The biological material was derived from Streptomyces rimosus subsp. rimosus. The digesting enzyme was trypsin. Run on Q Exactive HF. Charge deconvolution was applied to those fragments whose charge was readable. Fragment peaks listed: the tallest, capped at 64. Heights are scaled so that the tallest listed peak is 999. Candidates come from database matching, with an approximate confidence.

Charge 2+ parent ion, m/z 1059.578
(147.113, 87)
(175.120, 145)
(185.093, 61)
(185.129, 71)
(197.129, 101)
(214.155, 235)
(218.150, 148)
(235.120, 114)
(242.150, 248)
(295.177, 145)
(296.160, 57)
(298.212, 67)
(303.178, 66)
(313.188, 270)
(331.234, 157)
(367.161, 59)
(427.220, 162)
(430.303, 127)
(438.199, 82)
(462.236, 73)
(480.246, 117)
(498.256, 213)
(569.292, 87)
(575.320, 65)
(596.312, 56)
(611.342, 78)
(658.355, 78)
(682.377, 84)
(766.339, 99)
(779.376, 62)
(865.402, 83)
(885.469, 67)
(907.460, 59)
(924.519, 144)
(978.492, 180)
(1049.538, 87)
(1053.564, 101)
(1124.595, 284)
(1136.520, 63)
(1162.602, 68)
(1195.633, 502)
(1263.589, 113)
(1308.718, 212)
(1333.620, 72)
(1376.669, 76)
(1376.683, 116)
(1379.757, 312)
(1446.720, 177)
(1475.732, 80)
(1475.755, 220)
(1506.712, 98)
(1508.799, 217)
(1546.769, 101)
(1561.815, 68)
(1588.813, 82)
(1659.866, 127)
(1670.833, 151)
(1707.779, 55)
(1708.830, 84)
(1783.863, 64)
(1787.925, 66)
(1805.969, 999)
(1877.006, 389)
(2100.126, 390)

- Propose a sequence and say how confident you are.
  QIAPSLEAIAAEHDEIVIAK
Conf.: high
Lower-ranked matches: none close

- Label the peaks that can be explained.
  y(1)+: 147.113
int. PS: 185.093
int. IA: 185.129
a(2)+: 214.155
y(2)+: 218.150
b(2)+: 242.150
b(3)-H2O+: 295.177
b(3)-NH3+: 296.160
b(3)+: 313.188
y(3)+: 331.234
int. PSLE: 427.220
y(4)+: 430.303
b(5)-NH3+: 480.246
int. PSLEA: 498.256
int. PSLEAI: 611.342
b(15)-H2O++: 779.376
y(8)+: 924.519
y(9)+: 1053.564
y(10)+: 1124.595
y(11)+: 1195.633
y(12)+: 1308.718
y(13)+: 1379.757
b(14)+: 1446.720
y(14)+: 1508.799
b(16)-H2O+: 1670.833
b(17)+: 1787.925
y(17)+: 1805.969
y(18)+: 1877.006